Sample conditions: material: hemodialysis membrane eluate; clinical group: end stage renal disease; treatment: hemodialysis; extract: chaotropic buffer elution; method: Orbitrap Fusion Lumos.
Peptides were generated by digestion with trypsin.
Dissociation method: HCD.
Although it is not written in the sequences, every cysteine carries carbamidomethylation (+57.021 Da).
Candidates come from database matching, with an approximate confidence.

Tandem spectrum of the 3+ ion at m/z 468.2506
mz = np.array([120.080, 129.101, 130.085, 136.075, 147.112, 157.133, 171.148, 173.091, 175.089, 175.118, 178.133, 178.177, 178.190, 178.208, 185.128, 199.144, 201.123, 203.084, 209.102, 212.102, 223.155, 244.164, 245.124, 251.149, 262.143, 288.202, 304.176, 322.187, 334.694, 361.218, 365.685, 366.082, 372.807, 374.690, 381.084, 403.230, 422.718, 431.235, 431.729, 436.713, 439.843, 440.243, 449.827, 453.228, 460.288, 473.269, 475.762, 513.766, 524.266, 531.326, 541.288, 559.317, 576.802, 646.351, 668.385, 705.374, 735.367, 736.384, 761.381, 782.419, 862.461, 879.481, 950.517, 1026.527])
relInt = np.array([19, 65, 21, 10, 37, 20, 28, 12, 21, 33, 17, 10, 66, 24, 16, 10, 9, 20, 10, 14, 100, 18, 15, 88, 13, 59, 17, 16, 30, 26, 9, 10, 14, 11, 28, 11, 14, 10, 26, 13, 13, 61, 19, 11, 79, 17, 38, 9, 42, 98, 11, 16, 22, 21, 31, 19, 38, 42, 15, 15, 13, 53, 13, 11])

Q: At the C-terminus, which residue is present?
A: Arginine (R).

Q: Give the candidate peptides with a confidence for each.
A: HLAMAPNHAVVSR
ID confidence: 99%
Not ruled out: -

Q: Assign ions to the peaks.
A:
mz,ion
157.13,LA-CO internal
171.15,VV-CO internal
175.09,AM-CO internal
175.12,y1
185.13,LA internal
199.14,VV internal
203.08,AM internal
209.10,HA internal
212.10,PN internal
223.16,a2
245.12,y2-NH3
251.15,b2
304.18,b3-H2O
322.19,b3
334.69,y6++
361.22,y3
431.24,y8-H2O++
431.73,y8-NH3++
436.71,b8++
440.24,y8++
453.23,b4
460.29,y4
475.76,y9++
524.27,b5
531.33,y5
541.29,y10++
576.80,y11++
668.39,y6
735.37,b7
782.42,y7
862.46,y8-NH3
879.48,y8
950.52,y9

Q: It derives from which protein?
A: Lactotransferrin (LTF, P02788), residues 609 to 621.